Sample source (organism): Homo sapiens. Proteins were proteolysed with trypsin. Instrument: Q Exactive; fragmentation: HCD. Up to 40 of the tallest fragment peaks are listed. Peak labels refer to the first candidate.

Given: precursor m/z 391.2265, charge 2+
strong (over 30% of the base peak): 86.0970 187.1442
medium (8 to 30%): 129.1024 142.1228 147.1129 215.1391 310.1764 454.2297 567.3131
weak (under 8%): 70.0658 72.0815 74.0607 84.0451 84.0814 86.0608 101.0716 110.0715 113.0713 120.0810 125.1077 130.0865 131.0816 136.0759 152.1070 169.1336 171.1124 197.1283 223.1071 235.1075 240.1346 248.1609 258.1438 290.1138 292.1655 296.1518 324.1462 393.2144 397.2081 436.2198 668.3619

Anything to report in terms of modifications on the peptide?
Negative.

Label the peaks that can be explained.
{"y1 +K": 147.1129, "y2 +Y": 310.1764, "y3 +S": 397.2081, "y4 +G": 454.2297, "y5 +I": 567.3131, "y6 +T": 668.3619, "b2 +LT": 215.1391, "y1-H2O": 129.1024, "y1-NH3": 130.0865, "y2-H2O": 292.1655, "y4-H2O": 436.2198, "b2-H2O": 197.1283, "a2": 187.1442, "int. IG": 171.1124, "int. IGS-H2O": 240.1346, "int. IGS": 258.1438, "imm T": 74.0607, "imm K-NH3": 84.0814, "imm L/I": 86.0970, "imm Y": 136.0759}

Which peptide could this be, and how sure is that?
#1 LTIGSYK, probability 99%

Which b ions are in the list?
b2.

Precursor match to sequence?
Against the calculated m/z of 391.2264, the error is +0.4 ppm.

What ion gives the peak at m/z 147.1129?
m/z 147.1129 is y1: the last residue (K), charge 1+.